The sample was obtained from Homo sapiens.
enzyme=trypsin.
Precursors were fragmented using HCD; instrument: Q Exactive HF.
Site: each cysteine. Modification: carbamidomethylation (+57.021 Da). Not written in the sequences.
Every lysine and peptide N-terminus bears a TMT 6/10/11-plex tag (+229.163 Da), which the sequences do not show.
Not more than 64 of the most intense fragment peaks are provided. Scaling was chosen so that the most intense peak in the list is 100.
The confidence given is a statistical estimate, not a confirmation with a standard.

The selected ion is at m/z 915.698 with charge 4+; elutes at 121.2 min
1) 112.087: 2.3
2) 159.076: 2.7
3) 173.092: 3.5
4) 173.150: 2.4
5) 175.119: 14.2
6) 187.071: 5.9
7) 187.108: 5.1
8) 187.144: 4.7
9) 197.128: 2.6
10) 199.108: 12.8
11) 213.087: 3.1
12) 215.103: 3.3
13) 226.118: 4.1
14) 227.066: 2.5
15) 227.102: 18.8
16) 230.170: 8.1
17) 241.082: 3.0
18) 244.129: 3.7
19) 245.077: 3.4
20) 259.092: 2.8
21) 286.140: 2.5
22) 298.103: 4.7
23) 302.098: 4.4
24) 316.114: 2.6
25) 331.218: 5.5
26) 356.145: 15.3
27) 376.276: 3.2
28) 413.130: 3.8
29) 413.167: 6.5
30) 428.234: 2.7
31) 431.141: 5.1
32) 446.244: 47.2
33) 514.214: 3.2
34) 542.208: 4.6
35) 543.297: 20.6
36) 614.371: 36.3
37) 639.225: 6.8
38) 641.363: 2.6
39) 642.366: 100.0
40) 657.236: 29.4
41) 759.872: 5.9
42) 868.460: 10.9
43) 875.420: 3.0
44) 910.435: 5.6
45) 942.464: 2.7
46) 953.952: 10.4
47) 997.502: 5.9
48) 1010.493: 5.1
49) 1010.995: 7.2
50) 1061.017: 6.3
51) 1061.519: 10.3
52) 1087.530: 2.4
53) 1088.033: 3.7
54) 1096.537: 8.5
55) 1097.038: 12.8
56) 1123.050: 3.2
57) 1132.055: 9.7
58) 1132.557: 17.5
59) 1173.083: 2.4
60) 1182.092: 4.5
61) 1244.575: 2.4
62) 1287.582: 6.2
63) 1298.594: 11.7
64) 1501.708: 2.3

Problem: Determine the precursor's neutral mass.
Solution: Applying (m/z − 1.00728) × 4 yields 3658.763 Da.

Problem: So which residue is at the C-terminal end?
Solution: Arginine (R)

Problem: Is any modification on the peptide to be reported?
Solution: No modification to report.

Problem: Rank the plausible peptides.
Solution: TDPVPEEGEDVAATISATETLSEEEQEELRR
How sure: 99%
Close rivals: none found

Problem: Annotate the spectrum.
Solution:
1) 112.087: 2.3 imm R-NH3
2) 159.076: 2.7 SA internal
3) 173.092: 3.5 AT internal
4) 173.150: 2.4 unassigned
5) 175.119: 14.2 y1
6) 187.071: 5.9 EG internal
7) 187.108: 5.1 DV-CO internal
8) 187.144: 4.7 unassigned
9) 197.128: 2.6 PV internal
10) 199.108: 12.8 PE-CO internal
11) 213.087: 3.1 DP internal
12) 215.103: 3.3 DV internal
13) 226.118: 4.1 AAT-H2O internal
14) 227.066: 2.5 ED-H2O internal
15) 227.102: 18.8 PE internal
16) 230.170: 8.1 whole tag
17) 241.082: 3.0 EE-H2O internal
18) 244.129: 3.7 AAT internal
19) 245.077: 3.4 ED internal
20) 259.092: 2.8 EE internal
21) 286.140: 2.5 DVA internal
22) 298.103: 4.7 EEG-H2O internal
23) 302.098: 4.4 GED internal
24) 316.114: 2.6 EEG internal
25) 331.218: 5.5 b1
26) 356.145: 15.3 PEE internal
27) 376.276: 3.2 unassigned
28) 413.130: 3.8 unassigned
29) 413.167: 6.5 PEEG internal
30) 428.234: 2.7 b2-H2O
31) 431.141: 5.1 EGED internal
32) 446.244: 47.2 b2
33) 514.214: 3.2 unassigned
34) 542.208: 4.6 PEEGE internal
35) 543.297: 20.6 b3
36) 614.371: 36.3 a4
37) 639.225: 6.8 unassigned
38) 641.363: 2.6 unassigned
39) 642.366: 100.0 b4
40) 657.236: 29.4 PEEGED internal
41) 759.872: 5.9 y12++
42) 868.460: 10.9 b6
43) 875.420: 3.0 unassigned
44) 910.435: 5.6 y15++
45) 942.464: 2.7 y7-NH3
46) 953.952: 10.4 y16++
47) 997.502: 5.9 b7
48) 1010.493: 5.1 y17++
49) 1010.995: 7.2 y17++ isotope
50) 1061.017: 6.3 y18++
51) 1061.519: 10.3 y18++ isotope
52) 1087.530: 2.4 y19-H2O++
53) 1088.033: 3.7 y19-NH3++
54) 1096.537: 8.5 y19++
55) 1097.038: 12.8 y19++ isotope
56) 1123.050: 3.2 y20-H2O++
57) 1132.055: 9.7 y20++
58) 1132.557: 17.5 y20++ isotope
59) 1173.083: 2.4 y21-NH3++
60) 1182.092: 4.5 unassigned
61) 1244.575: 2.4 unassigned
62) 1287.582: 6.2 y10-NH3
63) 1298.594: 11.7 b10
64) 1501.708: 2.3 y12-NH3

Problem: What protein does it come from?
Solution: Tumor protein D52 (TPD52, P55327), residues 51 to 81.

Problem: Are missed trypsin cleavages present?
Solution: The chain stayed uncut after R30, which makes 1.

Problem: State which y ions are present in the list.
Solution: y1, y12, y15, y16, y17, y18, y19 and y20.